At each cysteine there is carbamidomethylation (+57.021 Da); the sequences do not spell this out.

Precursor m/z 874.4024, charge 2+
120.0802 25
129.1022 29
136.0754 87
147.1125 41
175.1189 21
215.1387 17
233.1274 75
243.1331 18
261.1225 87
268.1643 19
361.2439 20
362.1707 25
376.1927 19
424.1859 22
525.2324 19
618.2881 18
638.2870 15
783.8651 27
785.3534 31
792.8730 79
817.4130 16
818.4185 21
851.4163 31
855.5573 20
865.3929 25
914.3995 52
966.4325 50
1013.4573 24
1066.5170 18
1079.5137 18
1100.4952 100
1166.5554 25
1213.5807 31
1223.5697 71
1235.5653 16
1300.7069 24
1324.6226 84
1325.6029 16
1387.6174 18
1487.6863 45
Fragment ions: 147.1125 [y1 +K]; 361.2439 [y3 +TL]; 851.4163 [y7]; 966.4325 [y8 +D]; 1079.5137 [y9 +I]; 1166.5554 [y10 +S]; 1223.5697 [y11 +G]; 1324.6226 [y12 +T]; 1487.6863 [y13 +Y]; 792.8730 [y14(2+) +P]; 261.1225 [b2 +YP]; 424.1859 [b3 +Y]; 525.2324 [b4 +T]; 129.1022 [y1-H2O]; 783.8651 [y14-H2O(2+)]; 233.1274 [a2]; 865.3929 [prec-H2O(2+)]; 215.1387 [int(TL)]; 362.1707 [int(PYT)]; 136.0754 [immonium Y]
Leading candidate: YPYTGSIDCAMQTLK - 99%
Mods: only the fixed ones
Chemical formula: C76H118N18O25S2
Precursor mass error: -3.1 ppm
Bonds covered: 10 of 14
Protein: Uncharacterized protein (AXG93_1615s1000, A0A176VUL2)
Residues: 247-261
Species: Marchantia polymorpha

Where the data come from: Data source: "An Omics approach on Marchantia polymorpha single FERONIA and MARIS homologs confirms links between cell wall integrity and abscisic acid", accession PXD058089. Source species: Marchantia polymorpha. Sample conditions: run type: fraction series; material: thallus with rhizoids; pooled conditions: Tak-1, Tak-2, Mpfer-1, Mpmri-1; extract: strong cation exchange fractionation; fraction: SCX fraction 6. The protein sample was treated with trypsin for digestion. The fragmentation method was HCD, and the measurements were made on Q Exactive Plus.